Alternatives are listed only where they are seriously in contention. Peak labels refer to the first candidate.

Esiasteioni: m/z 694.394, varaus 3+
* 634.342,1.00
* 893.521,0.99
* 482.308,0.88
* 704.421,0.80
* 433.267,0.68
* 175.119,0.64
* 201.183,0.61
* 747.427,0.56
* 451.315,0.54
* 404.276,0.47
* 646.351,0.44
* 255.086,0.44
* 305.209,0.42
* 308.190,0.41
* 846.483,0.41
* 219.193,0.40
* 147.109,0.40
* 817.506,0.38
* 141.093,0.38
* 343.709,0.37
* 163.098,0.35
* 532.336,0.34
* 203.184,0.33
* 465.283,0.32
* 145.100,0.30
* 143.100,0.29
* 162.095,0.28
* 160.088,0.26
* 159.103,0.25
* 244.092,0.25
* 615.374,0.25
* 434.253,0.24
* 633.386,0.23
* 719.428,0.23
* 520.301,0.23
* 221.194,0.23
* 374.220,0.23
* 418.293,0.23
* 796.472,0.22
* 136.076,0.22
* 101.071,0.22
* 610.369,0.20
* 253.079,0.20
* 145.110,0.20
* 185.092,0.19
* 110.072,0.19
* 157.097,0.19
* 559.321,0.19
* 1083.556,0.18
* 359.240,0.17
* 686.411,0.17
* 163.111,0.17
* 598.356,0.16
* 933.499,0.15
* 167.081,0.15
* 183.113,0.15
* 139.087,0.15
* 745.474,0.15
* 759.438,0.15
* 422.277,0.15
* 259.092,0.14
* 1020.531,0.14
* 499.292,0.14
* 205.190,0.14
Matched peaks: immonium Q at 101.071, y1 at 175.119, internal AGD at 244.092, b1 at 433.267, y4-17 at 465.283, y4 at 482.308, b2 at 532.336, y5 at 610.369, b3-18 at 615.374, b3 at 633.386, b4-18 at 686.411, b4 at 704.421, y7 at 796.472, b5 at 817.506, y8 at 893.521
Ranking:
1. (itraq8)-QVTALAGDQPSVQPPLR: 0.99
Modifications: an iTRAQ 8-plex tag on the N-terminus
Calculated mass: 2080.1584 Da
Bond coverage: 10 of 16
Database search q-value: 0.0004
Measured neutral mass: 2080.160 Da
Order taken from the database: A6-Q9, S11-V12, P14-L16

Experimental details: The specimen is from Homo sapiens. Recorded for this sample: material: uterosacral ligament connective tissue. Protein digestion was performed with trypsin. Source instrument: Q Exactive.